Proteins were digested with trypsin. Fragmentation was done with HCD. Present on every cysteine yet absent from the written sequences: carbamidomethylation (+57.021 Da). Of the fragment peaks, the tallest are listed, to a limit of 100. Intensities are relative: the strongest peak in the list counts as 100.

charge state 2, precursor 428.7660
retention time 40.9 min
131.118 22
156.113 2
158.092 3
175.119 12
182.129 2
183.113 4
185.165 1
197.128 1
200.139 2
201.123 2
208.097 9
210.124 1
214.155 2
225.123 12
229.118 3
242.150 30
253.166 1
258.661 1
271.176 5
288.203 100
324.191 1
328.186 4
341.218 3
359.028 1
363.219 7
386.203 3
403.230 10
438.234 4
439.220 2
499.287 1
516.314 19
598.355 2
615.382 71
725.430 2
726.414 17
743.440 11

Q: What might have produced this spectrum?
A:
1. LQVLDLR | 98%

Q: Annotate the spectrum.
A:
158.092  y1-NH3
175.119  y1
201.123  internal-LD-CO
214.155  a2
225.123  b2-NH3
229.118  internal-LD
242.150  b2
258.661  y4++
271.176  y2-NH3
288.203  y2
324.191  b3-NH3
328.186  internal-VLD
341.218  b3
363.219  y6-H2O++
386.203  y3-NH3
403.230  y3
499.287  y4-NH3
516.314  y4
598.355  y5-NH3
615.382  y5
725.430  y6-H2O
726.414  y6-NH3
743.440  y6

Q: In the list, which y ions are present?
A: y1, y2, y3, y4, y5 and y6.

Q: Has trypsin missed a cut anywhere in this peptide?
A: No missed sites.

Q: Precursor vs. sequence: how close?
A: Since the calculated m/z is 428.7662, the error works out to -0.4 ppm.